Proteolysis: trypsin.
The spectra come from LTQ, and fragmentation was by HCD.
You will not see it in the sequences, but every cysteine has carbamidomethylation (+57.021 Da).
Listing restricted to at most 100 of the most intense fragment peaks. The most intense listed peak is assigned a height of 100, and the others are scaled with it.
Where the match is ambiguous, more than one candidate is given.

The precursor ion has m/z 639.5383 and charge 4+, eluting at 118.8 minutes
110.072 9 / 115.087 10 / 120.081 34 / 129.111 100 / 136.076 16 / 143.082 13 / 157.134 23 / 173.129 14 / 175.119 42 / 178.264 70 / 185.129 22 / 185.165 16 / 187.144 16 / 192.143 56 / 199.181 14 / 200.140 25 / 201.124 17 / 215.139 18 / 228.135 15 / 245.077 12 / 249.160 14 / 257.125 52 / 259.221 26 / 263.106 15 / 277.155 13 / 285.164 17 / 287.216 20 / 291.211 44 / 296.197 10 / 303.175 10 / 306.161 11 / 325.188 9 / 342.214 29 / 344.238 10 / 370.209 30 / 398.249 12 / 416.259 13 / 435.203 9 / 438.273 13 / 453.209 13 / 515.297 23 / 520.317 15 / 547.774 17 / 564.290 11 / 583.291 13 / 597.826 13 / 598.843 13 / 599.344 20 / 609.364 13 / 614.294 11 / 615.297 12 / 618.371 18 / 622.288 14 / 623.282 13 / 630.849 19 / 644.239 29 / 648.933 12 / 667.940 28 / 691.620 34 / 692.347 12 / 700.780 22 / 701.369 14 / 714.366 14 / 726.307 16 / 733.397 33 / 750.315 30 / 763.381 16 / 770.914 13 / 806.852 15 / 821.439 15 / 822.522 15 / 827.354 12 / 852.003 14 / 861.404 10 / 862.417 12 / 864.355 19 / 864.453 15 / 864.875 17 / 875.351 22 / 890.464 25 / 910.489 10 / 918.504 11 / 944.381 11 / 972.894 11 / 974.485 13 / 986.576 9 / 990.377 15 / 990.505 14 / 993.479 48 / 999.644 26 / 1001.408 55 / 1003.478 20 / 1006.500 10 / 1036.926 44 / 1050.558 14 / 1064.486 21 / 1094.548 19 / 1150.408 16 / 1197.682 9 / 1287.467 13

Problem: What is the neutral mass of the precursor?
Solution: Neutral mass: 2554.124 Da; formula: (m/z − 1.00728) × 4.

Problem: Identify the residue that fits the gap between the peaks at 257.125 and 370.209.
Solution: Gap 113.084: leucine or isoleucine (L/I), residue mass 113.084.

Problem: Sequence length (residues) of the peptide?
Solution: Residue count: 23.

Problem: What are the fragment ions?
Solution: y1 +R = 175.12; y2 +M = 306.16; y3 +E = 435.20; y7 = 875.35; y8 +N[Deamidated] = 990.38; y9 +C = 1150.41; y10 +H = 1287.47; y10^2 = 644.24; y11^2 +L = 700.78; y12^2 +V = 750.32; y13^2 +I = 806.85; y15^2 +CD = 944.38; y16^2 +G = 972.89; y16^3 = 648.93; y17^2 +G = 1001.41; y17^3 = 667.94; y18^2 +A = 1036.93; y18^3 = 691.62; b2 +AA = 143.08; b3 +N = 257.13; b4 +I = 370.21; a2 = 115.09; a4 = 342.21; imm. H = 110.07

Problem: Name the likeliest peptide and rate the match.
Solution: AANIIAGGCDIVLHCN[Deamidated]GHMDEMR
Probability: 0.99
Also possible: none in contention

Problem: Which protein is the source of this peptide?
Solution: beta-N-acetylhexosaminidase (RHE_CH01820, Q2K973), residues 288 to 310.